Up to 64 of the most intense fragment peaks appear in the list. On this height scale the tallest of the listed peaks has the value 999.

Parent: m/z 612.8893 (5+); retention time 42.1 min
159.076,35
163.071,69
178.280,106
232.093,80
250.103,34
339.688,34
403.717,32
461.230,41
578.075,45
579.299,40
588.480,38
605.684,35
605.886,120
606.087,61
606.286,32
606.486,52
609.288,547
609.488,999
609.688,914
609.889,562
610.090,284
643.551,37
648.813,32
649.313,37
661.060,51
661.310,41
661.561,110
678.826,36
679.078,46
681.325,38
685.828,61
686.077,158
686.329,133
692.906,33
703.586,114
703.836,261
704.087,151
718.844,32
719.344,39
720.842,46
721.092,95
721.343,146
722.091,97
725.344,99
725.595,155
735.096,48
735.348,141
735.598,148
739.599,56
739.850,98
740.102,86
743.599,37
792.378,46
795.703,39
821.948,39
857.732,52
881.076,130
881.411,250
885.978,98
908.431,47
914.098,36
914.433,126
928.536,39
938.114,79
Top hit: ASYEGEHHELGILFVKDDREDEAVASGS, 90%
Modifications: none
Monoisotopic mass: 3059.4108 Da
Mass error: -0.2 ppm
Matched intensity: 52%
Cleavages seen: 7 of 27
Species: Bacillus subtilis
Residues whose order the peaks leave open: A1-S2, Y3-L13, V15-A23, G27-S28
Annotation:
ion	m/z
b2+	159.076
y2+	163.071
y3-H2O+	232.093
y3+	250.103
precursor-H2O^5	609.288
precursor-NH3^5	609.488
precursor-NH3^5 isotope	609.688
precursor-NH3^5 2nd isotope	609.889
precursor-NH3^5 3rd isotope	610.090
b13++	718.844
b13++ isotope	719.344
b14++	792.378
b23+++	881.076
b23+++ isotope	881.411
b24+++	914.098

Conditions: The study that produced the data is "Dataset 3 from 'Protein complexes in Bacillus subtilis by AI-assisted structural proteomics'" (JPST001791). This one is from Bacillus subtilis subsp. subtilis str. 168. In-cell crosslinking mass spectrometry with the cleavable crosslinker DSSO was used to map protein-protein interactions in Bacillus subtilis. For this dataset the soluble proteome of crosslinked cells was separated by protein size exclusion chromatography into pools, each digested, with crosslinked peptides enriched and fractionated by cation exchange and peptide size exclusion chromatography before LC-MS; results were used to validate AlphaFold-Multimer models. Sample conditions: strain: 168; material: cells, soluble proteome; treatment: in-cell crosslinking with DSSO; extract: crosslinked peptides enriched by cation exchange and size exclusion chromatography. The protease here was trypsin. Source instrument: Orbitrap Fusion Lumos.